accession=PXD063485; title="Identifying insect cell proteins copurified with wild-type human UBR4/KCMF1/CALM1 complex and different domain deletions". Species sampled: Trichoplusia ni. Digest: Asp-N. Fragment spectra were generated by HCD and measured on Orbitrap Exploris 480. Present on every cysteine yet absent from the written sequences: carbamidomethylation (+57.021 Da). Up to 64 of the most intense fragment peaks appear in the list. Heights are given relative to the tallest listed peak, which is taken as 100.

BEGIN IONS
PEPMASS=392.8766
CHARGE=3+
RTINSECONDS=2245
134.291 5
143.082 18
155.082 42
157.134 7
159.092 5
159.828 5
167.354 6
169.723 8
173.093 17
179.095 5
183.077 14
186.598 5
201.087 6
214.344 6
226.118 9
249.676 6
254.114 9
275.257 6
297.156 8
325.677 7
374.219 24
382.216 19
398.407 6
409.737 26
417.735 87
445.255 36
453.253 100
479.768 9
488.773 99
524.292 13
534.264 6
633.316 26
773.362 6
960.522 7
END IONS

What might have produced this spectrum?
#1 EAAAALTRMRS | 99%

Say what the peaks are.
143.082 AA internal, 173.093 a2, 183.077 b2-H2O, 201.087 b2, 254.114 b3-H2O, 325.677 y5 2+, 382.216 y6 2+, 417.735 y7 2+, 453.253 y8 2+, 479.768 y9-H2O 2+, 488.773 y9 2+, 524.292 y10 2+, 633.316 y5-NH3